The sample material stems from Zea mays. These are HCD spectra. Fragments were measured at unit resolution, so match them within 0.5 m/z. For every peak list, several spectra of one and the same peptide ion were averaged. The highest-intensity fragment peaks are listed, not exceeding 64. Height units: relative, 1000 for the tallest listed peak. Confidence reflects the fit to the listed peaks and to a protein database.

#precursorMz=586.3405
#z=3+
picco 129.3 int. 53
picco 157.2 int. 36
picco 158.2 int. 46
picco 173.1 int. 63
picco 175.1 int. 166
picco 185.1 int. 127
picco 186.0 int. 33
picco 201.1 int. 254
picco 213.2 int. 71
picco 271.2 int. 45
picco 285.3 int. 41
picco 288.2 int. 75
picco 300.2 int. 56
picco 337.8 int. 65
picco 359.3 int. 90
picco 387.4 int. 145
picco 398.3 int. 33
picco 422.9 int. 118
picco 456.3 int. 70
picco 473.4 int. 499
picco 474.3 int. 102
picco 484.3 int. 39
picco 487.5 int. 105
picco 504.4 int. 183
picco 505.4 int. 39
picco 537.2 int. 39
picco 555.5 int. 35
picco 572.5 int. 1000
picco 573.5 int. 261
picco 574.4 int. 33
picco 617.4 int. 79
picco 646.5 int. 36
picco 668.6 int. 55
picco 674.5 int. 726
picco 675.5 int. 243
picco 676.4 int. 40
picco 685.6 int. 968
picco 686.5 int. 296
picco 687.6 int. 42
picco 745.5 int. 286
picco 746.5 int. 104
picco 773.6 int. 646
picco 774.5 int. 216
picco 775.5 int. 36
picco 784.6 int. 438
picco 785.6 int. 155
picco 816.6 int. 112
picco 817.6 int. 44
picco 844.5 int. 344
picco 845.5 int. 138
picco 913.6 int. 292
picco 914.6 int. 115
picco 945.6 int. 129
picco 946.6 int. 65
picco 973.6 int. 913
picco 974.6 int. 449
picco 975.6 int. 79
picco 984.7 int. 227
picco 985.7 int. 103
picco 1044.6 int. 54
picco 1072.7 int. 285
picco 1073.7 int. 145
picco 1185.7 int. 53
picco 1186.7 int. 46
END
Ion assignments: 175.1: y1, 288.2: y2, 359.3: y3, 473.4: y4, 572.5: y5, 685.6: y6, 784.6: y7, 913.6: y8, 984.7: y9, 504.4: b4, 617.4: b5, 674.5: b6, 337.8: b6^2, 773.6: b7, 387.4: b7^2, 844.5: b8, 422.9: b8^2, 973.6: b9, 487.5: b9^2, 1072.7: b10, 537.2: b10^2, 1185.7: b11, 157.2: y1-H2O, 158.2: y1-NH3, 271.2: y2-NH3, 456.3: y4-NH3, 555.5: y5-NH3, 668.6: y6-NH3, 129.3: a1, 646.5: a6, 745.5: a7, 474.3: y4+i, 505.4: b4+i, 573.5: y5+i, 675.5: b6+i, 686.5: y6+i, 774.5: b7+i, 785.6: y7+i, 845.5: b8+i, 914.6: y8+i, 974.6: b9+i, 985.7: y9+i, 1073.7: b10+i, 1186.7: b11+i
Putative peptide: RFAEIGVAEVLVNALR (confidence 0.99)
Molecular formula: C79H133N23O22
Calculated monoisotopic mass: 1755.9996 Da
Order taken from the database: R1-E4